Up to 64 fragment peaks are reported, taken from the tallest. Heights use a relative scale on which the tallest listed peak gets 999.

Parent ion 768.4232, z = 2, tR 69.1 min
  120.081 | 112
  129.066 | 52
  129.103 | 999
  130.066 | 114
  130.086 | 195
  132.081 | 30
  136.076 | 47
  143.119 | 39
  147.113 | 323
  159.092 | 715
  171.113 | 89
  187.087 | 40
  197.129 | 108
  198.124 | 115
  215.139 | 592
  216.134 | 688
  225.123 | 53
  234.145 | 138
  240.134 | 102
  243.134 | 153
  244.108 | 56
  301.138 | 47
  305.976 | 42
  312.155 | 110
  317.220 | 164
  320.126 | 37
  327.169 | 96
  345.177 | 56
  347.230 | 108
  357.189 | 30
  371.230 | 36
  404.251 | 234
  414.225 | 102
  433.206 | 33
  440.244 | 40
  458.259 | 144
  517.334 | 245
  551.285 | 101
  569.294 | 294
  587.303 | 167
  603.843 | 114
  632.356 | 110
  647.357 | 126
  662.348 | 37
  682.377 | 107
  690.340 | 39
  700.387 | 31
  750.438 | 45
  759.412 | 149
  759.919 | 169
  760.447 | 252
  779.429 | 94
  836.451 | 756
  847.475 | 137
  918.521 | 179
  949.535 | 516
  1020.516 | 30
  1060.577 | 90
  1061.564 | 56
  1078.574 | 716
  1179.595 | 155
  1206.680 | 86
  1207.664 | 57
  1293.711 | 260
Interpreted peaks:
mz,ion
147.113,y1 +K
317.220,y3 +GI
404.251,y4 +S
517.334,y5 +L
632.356,y6 +D
779.429,y7 +F
836.451,y8 +G
949.535,y9 +I
1078.574,y10 +E
1206.680,y11 +K
603.843,y11++
1293.711,y12 +S
647.357,y12++
243.134,b2 +EI
458.259,b4 +SK
587.303,b5 +E
700.387,b6 +I
129.103,y1-H2O
130.086,y1-NH3
1060.577,y10-H2O
1061.564,y10-NH3
225.123,b2-H2O
312.155,b3-H2O
440.244,b4-H2O
569.294,b5-H2O
682.377,b6-H2O
215.139,a2
759.412,parent-H2O++
143.119,int IG-CO
171.113,int IG
198.124,int SK-H2O
216.134,int SK
320.126,int GFD
345.177,int SKE
371.230,int KEI
433.206,int IGFD
120.081,imm(F)
759.919,parent-H2O++ isotope
Best candidate: EISKEIGFDLSGIK (confidence 90%)
Calculated monoisotopic mass: 1534.8243 Da | Error: +4.9 ppm | Share of listed intensity explained: 74% | Backbone bonds with an ion: 11 of 13 | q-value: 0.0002 | Observed mass: 1534.832 Da

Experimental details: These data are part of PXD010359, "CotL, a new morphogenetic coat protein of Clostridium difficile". Species of origin: Clostridioides difficile 630. Conditions of this sample: strain: 630; material: spores; extract: total spore proteins, urea 8 M. Proteins were proteolysed with trypsin. Fragmentation was carried out by HCD, with Q Exactive HF as the instrument.